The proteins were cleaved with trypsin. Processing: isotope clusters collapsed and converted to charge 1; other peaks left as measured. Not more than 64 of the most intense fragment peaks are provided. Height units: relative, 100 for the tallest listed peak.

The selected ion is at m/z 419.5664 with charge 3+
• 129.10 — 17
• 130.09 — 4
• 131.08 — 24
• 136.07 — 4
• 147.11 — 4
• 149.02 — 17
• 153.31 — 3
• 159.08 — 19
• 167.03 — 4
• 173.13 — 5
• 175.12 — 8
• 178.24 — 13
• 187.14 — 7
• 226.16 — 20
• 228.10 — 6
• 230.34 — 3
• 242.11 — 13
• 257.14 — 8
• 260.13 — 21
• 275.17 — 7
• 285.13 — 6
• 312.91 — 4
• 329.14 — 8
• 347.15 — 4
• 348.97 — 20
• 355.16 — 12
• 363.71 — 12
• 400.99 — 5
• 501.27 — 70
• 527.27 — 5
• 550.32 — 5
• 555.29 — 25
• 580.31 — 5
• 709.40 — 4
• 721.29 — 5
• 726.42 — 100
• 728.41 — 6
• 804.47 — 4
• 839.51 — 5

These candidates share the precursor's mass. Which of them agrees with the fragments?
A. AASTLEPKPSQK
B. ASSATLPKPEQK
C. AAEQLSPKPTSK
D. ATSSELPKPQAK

Option B. For the b and y ions, the match counts are 2 for A, 7 for B, 1 for C and 3 for D.

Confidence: firm
Ion assignments: {"y1-H2O": 129.10, "y1-NH3": 130.09, "a2": 131.08, "y1": 147.11, "b2": 159.08, "int(PK)": 226.16, "b3-H2O": 228.10, "int(SAT-H2O)": 242.11, "int(SAT)": 260.13, "y2": 275.17, "y6 2+": 363.71, "y4": 501.27, "int(PKPEQ)": 580.31, "y6-NH3": 709.40, "y6": 726.42, "y7": 839.51}